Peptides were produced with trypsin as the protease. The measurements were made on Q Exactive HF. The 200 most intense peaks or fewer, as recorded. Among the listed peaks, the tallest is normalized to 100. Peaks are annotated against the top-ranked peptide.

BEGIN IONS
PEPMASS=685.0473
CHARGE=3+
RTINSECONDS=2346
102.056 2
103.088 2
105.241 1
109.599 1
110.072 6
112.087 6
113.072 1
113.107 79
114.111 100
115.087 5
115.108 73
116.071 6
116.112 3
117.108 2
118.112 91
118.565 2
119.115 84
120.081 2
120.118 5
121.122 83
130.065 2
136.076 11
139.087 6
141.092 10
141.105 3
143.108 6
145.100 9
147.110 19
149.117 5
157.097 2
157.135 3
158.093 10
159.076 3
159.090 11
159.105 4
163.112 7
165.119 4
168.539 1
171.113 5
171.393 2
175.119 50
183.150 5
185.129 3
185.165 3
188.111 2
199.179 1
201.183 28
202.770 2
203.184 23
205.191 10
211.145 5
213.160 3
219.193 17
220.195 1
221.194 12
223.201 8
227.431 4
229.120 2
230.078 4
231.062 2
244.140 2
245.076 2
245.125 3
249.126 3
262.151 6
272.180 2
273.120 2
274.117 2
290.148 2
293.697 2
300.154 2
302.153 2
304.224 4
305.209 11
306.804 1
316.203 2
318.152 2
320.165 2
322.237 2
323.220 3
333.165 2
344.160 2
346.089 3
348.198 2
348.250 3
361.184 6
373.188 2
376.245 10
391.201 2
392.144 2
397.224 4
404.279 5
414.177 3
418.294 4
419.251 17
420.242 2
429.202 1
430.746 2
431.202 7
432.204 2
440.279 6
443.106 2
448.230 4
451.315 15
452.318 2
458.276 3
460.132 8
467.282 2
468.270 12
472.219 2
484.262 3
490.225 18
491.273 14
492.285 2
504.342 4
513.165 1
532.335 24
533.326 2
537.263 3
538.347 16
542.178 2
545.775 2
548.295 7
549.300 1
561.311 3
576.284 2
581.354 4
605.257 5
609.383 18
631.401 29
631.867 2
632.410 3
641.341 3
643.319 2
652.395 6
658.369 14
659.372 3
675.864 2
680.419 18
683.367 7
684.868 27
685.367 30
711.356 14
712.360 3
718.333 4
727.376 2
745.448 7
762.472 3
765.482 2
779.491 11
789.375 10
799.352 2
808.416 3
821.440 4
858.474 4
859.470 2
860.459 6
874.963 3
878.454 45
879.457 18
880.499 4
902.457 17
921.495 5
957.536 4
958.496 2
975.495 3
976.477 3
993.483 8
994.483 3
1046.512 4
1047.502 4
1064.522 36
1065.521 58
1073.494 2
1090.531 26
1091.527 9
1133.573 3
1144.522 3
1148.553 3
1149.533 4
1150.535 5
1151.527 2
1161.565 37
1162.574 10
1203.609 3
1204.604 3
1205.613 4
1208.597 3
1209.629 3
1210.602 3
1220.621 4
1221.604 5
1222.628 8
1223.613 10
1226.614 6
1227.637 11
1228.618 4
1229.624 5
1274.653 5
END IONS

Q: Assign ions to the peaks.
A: 114.111 reporter ion; 118.112 reporter ion; 119.115 reporter ion; 121.122 reporter ion; 113.107 reporter ion; 115.108 reporter ion; 1161.565 b8; 631.401 b3; 1090.531 b7; 532.335 b2; 680.419 y4; 609.383 y3; 419.251 b1; 538.347 y2; 451.315 y1; 305.209 intact tag; 779.491 y5; 1162.574 b8 isotope; 1091.527 b7 isotope; 745.448 b4; 860.459 b5; 1274.653 b9; 120.118 reporter ion; 504.342 a2; 975.495 b6; 1133.573 a8; 632.410 b3 isotope; 762.472 y5-NH3; 1144.522 b8-NH3; 116.112 reporter ion; 346.089 internal-DDD; 1073.494 b7-NH3; 117.108 reporter ion; 300.154 internal-DAI; 452.318 y1 isotope

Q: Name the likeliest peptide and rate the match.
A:
1) (itraq8)-NLVNDDDAIVAASK(itraq8)	0.99

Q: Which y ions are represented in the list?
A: y1, y2, y3, y4 and y5.

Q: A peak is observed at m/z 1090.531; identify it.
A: Peak at m/z 1090.531, assigned b7: the first 7 residues (NLVNDDD), charge 1+.